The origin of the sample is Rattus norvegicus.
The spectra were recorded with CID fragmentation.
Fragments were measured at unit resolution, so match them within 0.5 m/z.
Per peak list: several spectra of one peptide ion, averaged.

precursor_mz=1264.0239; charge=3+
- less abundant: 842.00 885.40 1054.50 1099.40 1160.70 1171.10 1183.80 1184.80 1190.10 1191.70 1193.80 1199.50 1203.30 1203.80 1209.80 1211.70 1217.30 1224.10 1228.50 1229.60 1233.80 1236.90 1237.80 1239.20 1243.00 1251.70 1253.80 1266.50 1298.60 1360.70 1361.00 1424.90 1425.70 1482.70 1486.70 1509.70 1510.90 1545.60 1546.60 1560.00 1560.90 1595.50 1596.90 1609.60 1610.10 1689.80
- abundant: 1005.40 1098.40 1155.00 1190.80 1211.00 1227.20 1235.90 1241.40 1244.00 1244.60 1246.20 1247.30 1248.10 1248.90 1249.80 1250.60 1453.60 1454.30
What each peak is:
1183.80 → y11
1005.40 → y19(2+)
1098.40 → y21(2+) +SV
1155.00 → y22(2+) +L
1190.10 → y23(2+) +A
1360.70 → y26(2+) +QVI
1424.90 → y27(2+) +E
1453.60 → y28(2+) +G
1509.70 → y29(2+) +L
1545.60 → y30(2+) +A
1609.60 → y31(2+) +Q
1689.80 → y32(2+) +C(cam)
885.40 → b8
1199.50 → b11 +GEQ
1298.60 → b12 +V
1482.70 → b14 +IA
1203.80 → b23(2+)
1560.00 → b30(2+)
1054.50 → y20(2+) or b10-17
1184.80 → y11 13C
Plausible peptides:
- VLVTC(cam)QALGEQVIALSVGNRPSLSNPFPAVEPTVVK (prob. 99%)
Bonds covered: 16 of 35 | Protein: Nuclear pore membrane glycoprotein 210 (Nup210, P11654) | Position in protein: 708-743 | Organism: Rattus norvegicus | Order not shown by the fragments: V1-T4, S16-V17, G18-L23, S24-N25, P26-V30, E31-K36